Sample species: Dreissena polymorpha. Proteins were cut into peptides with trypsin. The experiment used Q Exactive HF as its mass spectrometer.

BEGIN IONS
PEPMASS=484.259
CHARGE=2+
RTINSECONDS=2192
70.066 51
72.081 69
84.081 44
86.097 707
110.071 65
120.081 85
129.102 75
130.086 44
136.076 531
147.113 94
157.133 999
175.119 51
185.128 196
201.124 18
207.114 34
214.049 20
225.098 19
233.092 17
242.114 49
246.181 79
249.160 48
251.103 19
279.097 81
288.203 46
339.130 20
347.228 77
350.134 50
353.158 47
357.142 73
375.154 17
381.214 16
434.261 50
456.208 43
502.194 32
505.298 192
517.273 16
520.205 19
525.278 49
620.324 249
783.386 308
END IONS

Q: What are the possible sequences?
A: ALYDASTVK
Match probability: 0.99

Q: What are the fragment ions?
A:
- a2, 157.133
- imm L/I, 86.097
- imm Y, 136.076
- y7, 783.386
- y6, 620.324
- b2, 185.128
- y5, 505.298
- y1, 147.113
- int YD, 279.097
- y2, 246.181
- y3, 347.228
- y1-H2O, 129.102
- imm V, 72.081
- y4, 434.261
- int YDA, 350.134
- imm K-NH3, 84.081
- y1-NH3, 130.086
- int YD-CO, 251.103
- int TV, 201.124

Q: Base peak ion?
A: m/z: 157.133 | Ion: a2 | Description: the first 2 residues (AL), charge 1+, minus CO

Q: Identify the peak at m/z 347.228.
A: Ion y3 is the peak at m/z 347.228: the last 3 residues (TVK), charge 1+.

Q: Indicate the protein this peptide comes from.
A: transketolase (DPMN_120702, A0A9D4GS34), residues 227 to 235 (not unique: other genes encoding it, 1).